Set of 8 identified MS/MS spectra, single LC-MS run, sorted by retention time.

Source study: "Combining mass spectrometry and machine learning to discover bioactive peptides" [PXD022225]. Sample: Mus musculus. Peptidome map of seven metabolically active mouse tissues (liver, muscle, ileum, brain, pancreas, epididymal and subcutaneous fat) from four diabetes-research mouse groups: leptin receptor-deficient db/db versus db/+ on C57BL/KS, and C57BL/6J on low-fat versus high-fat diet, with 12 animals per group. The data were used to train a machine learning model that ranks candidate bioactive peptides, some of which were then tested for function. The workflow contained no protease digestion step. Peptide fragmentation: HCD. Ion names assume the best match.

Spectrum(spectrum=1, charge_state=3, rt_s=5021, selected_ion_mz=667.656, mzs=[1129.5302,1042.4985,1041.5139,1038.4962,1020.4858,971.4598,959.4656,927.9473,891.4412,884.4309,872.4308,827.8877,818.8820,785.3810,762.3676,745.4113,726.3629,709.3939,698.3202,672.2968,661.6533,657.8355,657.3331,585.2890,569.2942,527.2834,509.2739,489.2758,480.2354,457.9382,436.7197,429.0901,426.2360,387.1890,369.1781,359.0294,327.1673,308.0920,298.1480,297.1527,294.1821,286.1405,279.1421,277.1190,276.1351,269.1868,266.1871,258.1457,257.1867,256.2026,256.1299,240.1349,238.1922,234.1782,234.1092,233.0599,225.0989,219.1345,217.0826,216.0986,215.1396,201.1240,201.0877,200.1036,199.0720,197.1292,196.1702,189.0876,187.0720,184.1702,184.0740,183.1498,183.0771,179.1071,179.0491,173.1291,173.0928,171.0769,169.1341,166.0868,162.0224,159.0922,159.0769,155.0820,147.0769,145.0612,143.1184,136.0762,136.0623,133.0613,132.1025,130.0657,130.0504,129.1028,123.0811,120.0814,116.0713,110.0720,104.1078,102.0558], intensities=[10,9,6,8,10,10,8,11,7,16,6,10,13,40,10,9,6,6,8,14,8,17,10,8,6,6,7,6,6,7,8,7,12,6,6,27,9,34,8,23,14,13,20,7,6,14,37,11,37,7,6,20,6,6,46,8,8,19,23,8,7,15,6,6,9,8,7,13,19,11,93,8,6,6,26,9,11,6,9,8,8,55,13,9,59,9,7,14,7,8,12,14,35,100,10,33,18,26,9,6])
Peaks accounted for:
y1 +Q: 147.08
y2 +S: 234.11
y7: 872.43
y7^2+: 436.72
y8 +S: 959.47
y8^2+: 480.24
b6: 672.30
b7 +L: 785.38
b8 +W: 971.46
b9 +A: 1042.50
b10 +S: 1129.53
b12^2+ +HE: 698.32
b13^2+ +K: 762.37
b14^2+ +M: 827.89
b15^2+ +L: 884.43
b16^2+ +S: 927.95
y1-NH3: 130.05
y2-H2O: 216.10
y2-NH3: 217.08
b5-H2O^2+: 277.12
b14-H2O^2+: 818.88
a2: 201.09
parent-H2O^3+: 661.65
imm(E): 102.06
imm(H): 110.07
imm(W): 159.09
What it could be: {"[+42.0106]-ADRDATLWASHEKMLSQ": "firm"}
Modified residues: acetylation on the N-terminus
Monoisotopic mass: 1999.9422 Da
Explained intensity: 31%

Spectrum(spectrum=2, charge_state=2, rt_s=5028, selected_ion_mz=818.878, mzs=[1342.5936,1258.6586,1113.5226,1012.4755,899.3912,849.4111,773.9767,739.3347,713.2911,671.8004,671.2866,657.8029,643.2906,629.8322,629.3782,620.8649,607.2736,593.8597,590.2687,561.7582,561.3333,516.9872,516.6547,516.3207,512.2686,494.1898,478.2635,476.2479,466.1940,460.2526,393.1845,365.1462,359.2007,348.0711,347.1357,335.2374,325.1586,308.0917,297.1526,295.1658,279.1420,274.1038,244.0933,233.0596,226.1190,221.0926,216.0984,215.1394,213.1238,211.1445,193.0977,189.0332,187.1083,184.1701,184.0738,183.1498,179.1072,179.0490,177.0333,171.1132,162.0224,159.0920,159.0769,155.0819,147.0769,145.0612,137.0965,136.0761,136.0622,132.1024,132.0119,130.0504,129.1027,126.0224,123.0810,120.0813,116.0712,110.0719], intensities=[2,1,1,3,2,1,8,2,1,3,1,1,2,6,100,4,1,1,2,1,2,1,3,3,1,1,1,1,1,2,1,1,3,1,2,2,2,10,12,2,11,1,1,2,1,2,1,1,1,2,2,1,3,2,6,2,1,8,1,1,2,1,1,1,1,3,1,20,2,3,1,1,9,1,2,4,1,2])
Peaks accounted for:
y1 +I: 132.10
y2 +Y: 295.17
b6: 713.29
b8 +SV: 899.39
b9 +L: 1012.48
b10 +T: 1113.52
b12^2+ +GD: 643.29
b13 +G: 1342.59
b13^2+: 671.80
y6-H2O: 607.27
imm(H): 110.07
imm(Y): 136.08
What it could be: {"YPGEEHSVLTGDGYI": "good"}
Modified residues: none
Monoisotopic mass: 1635.7417 Da
Explained intensity: 14%

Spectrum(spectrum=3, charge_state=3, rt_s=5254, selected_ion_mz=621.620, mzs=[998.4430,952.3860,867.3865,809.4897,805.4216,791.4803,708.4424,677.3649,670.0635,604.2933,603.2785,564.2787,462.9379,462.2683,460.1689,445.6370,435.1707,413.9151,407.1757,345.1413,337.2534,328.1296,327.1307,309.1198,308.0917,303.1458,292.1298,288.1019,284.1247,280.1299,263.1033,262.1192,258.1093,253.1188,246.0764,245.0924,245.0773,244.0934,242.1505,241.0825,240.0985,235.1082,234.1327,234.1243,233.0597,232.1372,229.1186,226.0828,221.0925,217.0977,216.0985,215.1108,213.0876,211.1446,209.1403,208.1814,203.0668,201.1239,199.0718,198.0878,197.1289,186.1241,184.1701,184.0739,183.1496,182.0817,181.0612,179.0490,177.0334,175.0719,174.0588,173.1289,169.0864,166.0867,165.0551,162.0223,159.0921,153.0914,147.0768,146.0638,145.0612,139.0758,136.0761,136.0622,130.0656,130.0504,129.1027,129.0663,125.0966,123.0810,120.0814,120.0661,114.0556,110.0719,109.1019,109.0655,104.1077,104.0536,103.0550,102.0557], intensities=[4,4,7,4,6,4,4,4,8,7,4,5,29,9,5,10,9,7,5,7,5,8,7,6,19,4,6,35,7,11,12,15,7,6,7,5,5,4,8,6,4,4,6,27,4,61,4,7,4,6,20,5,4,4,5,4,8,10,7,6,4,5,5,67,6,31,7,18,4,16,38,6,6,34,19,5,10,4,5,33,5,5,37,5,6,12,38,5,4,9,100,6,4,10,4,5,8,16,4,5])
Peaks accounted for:
y1 +F: 166.09
y2 +N: 280.13
b1 +[+42.0106]-M: 174.06
b2 +N: 288.10
b3 +F: 435.17
b8: 998.44
y2-H2O: 262.12
y2-NH3: 263.10
a1: 146.06
a3: 407.18
internal-FSG: 292.13
internal-SQE-H2O: 327.13
internal-SQE: 345.14
imm(E): 102.06
imm(M): 104.05
imm(F): 120.08
imm(Y): 136.08
What it could be: {"[+42.0106]-MNFSGKYQLQSQENF": "good"}
Modified residues: acetylation on the N-terminus
Monoisotopic mass: 1861.8305 Da
Explained intensity: 33%

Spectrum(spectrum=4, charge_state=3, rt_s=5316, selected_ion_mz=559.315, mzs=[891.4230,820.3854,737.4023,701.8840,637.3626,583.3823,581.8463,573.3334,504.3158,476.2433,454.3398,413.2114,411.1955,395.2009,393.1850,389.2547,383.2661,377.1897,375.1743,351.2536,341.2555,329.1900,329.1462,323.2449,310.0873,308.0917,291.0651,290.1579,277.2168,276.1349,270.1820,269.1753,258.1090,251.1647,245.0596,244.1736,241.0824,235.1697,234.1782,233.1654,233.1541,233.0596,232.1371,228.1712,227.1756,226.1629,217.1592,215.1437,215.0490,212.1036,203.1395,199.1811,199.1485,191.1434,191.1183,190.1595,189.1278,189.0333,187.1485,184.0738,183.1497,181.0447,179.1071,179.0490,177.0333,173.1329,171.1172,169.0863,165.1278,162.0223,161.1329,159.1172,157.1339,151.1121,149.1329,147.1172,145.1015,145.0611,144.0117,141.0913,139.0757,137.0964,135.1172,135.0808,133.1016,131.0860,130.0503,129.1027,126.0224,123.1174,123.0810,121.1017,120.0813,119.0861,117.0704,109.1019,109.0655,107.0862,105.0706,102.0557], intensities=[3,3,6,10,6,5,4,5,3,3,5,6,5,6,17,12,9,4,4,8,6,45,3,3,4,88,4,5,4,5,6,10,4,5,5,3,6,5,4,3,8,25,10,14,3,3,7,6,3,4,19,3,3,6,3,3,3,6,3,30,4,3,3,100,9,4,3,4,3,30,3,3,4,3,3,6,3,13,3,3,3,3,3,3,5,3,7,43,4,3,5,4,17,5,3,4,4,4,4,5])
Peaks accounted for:
y2 +LA: 203.14
b2 +VK: 228.17
b3 +L: 341.26
b4 +I: 454.34
b5 +E: 583.38
b10^2+: 573.33
b11^2+ +Q: 637.36
b12^2+ +E: 701.88
b13^2+ +A: 737.40
b3-H2O: 323.24
imm(E): 102.06
imm(F): 120.08
What it could be: {"VKLIESKEAFQEALA": "good"}
Modified residues: none
Monoisotopic mass: 1674.9192 Da
Explained intensity: 12%

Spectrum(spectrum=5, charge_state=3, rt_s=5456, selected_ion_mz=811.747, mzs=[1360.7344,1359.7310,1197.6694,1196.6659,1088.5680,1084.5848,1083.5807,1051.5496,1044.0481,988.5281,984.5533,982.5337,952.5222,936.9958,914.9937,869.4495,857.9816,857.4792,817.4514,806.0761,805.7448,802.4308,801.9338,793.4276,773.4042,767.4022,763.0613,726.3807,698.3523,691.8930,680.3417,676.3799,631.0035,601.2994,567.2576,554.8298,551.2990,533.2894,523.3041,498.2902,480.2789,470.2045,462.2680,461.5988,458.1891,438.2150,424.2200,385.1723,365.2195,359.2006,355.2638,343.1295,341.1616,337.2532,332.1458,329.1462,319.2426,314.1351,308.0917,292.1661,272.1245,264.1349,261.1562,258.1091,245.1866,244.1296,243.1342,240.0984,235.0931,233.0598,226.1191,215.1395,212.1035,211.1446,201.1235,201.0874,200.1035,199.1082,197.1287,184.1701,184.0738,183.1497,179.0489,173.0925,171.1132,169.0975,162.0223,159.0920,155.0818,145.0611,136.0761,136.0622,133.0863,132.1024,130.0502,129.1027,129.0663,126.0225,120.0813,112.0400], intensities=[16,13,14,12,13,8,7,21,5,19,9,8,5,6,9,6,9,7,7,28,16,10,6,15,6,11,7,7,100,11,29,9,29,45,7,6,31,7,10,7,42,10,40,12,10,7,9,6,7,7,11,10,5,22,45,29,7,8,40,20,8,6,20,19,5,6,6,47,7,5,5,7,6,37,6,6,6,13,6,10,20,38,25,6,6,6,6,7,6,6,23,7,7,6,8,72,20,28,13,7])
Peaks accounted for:
y2 +TD: 235.09
y3 +P: 332.15
y7: 802.43
y14^2+: 793.43
y15^2+ +K: 857.48
y16^2+ +D: 914.99
y17^2+ +F: 988.53
y19^2+ +AE: 1088.57
b1 +[+42.0106]-S: 130.05
b2 +Q: 258.11
b3 +A: 329.15
b4 +E: 458.19
b16^2+: 937.00
b18^2+ +TQ: 1051.55
y3-H2O: 314.14
y18-H2O^2+: 1044.05
b2-H2O: 240.10
parent-H2O^3+: 805.74
parent-NH3^3+: 806.08
internal-AAE: 272.12
imm(F): 120.08
y15^2+ iso1: 857.98
What it could be: {"[+42.0106]-SQAEFDKAAEEVKRLKTQPTD": "firm"}
Modified residues: acetylation on the N-terminus
Monoisotopic mass: 2432.2183 Da
Explained intensity: 24%

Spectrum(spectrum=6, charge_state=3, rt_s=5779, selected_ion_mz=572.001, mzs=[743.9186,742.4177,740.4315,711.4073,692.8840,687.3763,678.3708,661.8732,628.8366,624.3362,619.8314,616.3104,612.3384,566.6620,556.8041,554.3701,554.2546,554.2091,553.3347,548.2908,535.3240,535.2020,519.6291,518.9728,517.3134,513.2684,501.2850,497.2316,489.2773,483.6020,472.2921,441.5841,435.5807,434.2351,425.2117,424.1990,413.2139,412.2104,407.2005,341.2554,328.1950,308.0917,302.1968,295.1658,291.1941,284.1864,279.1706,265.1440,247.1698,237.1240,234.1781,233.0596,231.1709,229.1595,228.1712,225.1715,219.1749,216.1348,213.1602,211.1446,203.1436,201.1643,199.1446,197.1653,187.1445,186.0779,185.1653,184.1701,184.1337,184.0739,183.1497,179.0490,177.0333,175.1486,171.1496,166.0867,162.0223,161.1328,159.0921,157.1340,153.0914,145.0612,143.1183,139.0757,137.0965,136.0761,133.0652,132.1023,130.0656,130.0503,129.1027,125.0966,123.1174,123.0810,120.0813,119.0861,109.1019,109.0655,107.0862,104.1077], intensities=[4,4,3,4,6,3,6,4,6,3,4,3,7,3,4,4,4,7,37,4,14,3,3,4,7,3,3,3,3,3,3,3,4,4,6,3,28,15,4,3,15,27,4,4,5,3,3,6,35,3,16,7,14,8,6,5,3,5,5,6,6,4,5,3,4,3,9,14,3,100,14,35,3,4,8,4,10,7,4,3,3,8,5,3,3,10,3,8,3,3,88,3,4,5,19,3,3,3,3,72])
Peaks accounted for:
y1 +L: 132.10
y2 +V: 231.17
y12^2+: 687.38
y13^2+ +I: 743.92
b2 +KV: 228.17
b3 +I: 341.26
b7: 740.43
b11^2+: 628.84
b12^2+ +K: 692.88
b13^2+ +V: 742.42
y2-H2O: 213.16
y12-H2O^2+: 678.37
b2-NH3: 211.14
b6-NH3: 624.34
b11-H2O^2+: 619.83
imm(W): 159.09
What it could be: {"KVIADNVKDWSKVVL": "good"}
Modified residues: none
Monoisotopic mass: 1712.9825 Da
Explained intensity: 9%

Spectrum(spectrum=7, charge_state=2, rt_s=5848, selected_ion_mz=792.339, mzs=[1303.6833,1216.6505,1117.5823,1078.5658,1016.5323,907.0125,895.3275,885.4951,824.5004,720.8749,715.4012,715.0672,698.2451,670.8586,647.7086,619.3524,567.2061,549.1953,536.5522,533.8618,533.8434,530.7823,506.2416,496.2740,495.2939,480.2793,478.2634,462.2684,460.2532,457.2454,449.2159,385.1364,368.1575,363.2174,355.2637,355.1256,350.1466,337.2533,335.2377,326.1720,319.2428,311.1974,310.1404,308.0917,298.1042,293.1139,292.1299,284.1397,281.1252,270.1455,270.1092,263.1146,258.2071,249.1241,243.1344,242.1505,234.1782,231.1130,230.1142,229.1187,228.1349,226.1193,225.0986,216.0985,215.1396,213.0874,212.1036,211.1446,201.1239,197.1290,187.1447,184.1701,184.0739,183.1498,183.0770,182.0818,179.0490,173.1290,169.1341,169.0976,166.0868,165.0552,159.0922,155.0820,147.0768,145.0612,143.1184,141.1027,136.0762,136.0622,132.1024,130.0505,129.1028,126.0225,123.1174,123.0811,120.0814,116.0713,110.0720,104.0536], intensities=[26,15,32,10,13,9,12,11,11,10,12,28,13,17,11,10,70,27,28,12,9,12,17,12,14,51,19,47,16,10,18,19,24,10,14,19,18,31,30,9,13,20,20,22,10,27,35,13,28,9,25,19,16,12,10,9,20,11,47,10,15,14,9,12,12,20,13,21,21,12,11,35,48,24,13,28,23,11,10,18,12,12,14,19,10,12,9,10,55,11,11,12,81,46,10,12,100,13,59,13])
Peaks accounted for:
y1 +Y: 182.08
y2 +Q: 310.14
b2 +[-17.0265]-QA: 183.08
b3 +D: 298.10
b4 +G: 355.13
b6 +PD: 567.21
b7 +M: 698.25
y2-H2O: 292.13
y2-NH3: 293.11
b6-H2O: 549.20
b9-H2O: 895.33
a2: 155.08
a3: 270.11
internal-DGPD: 385.14
imm(M): 104.05
imm(F): 120.08
imm(Y): 136.08
What it could be: {"[-17.0265]-QADGPDMQSLFTQY": "firm"}
Modified residues: cyclisation to pyroglutamate on the N-terminus
Monoisotopic mass: 1582.6610 Da
Explained intensity: 25%

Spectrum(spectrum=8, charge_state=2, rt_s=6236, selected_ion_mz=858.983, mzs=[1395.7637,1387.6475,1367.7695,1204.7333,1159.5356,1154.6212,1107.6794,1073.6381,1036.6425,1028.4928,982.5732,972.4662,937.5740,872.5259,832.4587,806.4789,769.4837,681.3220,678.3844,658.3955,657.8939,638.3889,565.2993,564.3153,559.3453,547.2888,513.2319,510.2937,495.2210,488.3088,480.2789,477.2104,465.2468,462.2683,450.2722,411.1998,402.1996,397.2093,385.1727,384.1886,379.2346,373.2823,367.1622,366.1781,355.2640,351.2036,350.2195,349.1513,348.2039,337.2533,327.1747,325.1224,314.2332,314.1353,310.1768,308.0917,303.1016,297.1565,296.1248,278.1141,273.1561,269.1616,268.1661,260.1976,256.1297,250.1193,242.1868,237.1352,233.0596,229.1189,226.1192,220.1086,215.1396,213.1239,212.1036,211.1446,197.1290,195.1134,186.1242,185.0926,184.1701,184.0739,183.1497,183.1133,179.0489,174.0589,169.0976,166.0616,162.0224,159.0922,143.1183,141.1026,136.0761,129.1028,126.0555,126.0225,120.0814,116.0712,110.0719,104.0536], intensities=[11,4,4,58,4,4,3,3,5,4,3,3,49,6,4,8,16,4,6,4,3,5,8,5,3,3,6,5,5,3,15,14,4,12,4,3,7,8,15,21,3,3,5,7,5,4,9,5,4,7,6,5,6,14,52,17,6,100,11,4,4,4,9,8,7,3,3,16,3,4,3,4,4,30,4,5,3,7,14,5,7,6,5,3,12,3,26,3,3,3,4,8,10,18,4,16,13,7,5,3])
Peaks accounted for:
y2 +KI: 260.20
y3 +L: 373.28
y4 +D: 488.31
y5 +A: 559.35
y7 +PL: 769.48
y9 +PA: 937.57
y10 +V: 1036.64
y11 +A: 1107.68
y12 +P: 1204.73
b3 +[+42.0106]-SSP: 314.14
b4 +A: 385.17
b5 +Q: 513.23
b7 +PA: 681.32
y2-H2O: 242.19
y13-H2O^2+: 657.89
b3-H2O: 296.12
b4-H2O: 367.16
b5-H2O: 495.22
internal-SPA: 256.13
internal-PAV: 268.17
internal-PAQ: 297.16
internal-PAPL: 379.23
internal-SPAQ: 384.19
internal-PLAD: 397.21
internal-PAPLA: 450.27
internal-PAQPA: 465.25
internal-PLADL: 510.29
internal-PAQPAV: 564.32
internal-PAPLAD: 565.30
internal-PLADLK: 638.39
y13-H2O^2+ iso1: 658.40
What it could be: {"[+42.0106]-SSPAQPAVPAPLADLKI": "firm"}
Modified residues: acetylation on the N-terminus
Monoisotopic mass: 1715.9458 Da
Explained intensity: 43%